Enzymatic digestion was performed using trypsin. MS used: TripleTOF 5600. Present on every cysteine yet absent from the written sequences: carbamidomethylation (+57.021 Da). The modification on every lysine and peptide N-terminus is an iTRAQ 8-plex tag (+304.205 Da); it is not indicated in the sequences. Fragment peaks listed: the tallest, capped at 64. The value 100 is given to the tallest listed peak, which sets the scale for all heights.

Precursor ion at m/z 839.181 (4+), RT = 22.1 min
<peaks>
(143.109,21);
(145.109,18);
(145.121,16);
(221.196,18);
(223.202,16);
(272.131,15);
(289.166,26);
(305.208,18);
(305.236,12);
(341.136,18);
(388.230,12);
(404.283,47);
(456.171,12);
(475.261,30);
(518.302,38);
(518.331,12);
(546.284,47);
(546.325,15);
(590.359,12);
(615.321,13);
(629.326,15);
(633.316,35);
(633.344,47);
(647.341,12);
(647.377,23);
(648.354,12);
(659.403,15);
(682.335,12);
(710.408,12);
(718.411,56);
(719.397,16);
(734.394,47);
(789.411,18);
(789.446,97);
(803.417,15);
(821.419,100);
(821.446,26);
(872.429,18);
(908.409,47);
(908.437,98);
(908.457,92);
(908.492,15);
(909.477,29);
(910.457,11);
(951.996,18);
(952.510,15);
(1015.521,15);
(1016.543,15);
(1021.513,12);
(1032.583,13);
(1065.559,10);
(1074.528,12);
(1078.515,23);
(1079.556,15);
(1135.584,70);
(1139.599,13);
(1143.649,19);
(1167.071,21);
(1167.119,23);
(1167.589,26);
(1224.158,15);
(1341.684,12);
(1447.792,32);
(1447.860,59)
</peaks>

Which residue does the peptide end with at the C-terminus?
Arginine, written R.

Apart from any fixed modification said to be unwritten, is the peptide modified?
None to report.

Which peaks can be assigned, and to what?
y2 +NR (289.166), y3 +V (388.230), y4 +S (475.261), y6 +SA (633.344), y7 +T (734.394), y8 +S (821.419), y9 +S (908.437), y10 +I (1021.513), y12 +GG (1135.584), b1 +V (404.283), b2 +N (518.331), b3 +E (647.377), b4 +A (718.411), b5 +A (789.446), b7 +PE (1015.521), b8 +K (1447.860), b12^2 (951.996), b18^2 (1167.119), y2-17 (272.131), y6-18 (615.321), y8-18 (803.417), b15-18^2 (1065.559)

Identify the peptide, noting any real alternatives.
VNEAAPEKPQDDSGTAGGISSTSASVNR
P(correct): 99%
Alternatives: none

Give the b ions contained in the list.
b1, b2, b3, b4, b5, b7, b8, b12 and b18.

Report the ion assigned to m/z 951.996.
Assignment for m/z 951.996: b12^2, i.e. the first 12 residues (VNEAAPEKPQDD), charge 2+.